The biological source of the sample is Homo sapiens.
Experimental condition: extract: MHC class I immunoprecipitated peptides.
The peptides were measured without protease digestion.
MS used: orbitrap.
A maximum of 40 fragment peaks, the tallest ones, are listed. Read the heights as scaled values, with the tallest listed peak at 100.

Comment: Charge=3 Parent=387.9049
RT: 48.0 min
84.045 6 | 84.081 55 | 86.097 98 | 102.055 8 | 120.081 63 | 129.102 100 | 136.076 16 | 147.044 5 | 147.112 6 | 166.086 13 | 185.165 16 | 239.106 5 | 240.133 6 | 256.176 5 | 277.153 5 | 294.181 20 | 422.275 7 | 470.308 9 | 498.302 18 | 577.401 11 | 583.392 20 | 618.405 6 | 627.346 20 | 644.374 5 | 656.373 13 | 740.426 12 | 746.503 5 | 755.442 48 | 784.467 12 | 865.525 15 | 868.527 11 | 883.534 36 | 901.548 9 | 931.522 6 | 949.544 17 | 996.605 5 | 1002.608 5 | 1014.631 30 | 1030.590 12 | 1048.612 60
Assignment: LVRELEKKF
Reliability: 0.99
Elemental formula: C54H92N14O14
Monoisotopic mass: 1160.6917 Da
Share of listed intensity explained: 52%
Backbone bonds with an ion: 6 of 8
Organism: Homo sapiens
Explained peaks: 84.045 [imm(E-H2O)] | 84.081 [imm(K-NH3)] | 86.097 [imm(L/I)] | 102.055 [imm(E)] | 120.081 [imm(F)] | 166.086 [y1] | 185.165 [a2] | 256.176 [int. VR] | 277.153 [y2-NH3] | 294.181 [y2] | 422.275 [y3] | 470.308 [a4] | 498.302 [b4] | 740.426 [b6] | 868.527 [b7] | 949.544 [y7] | 1048.612 [y8]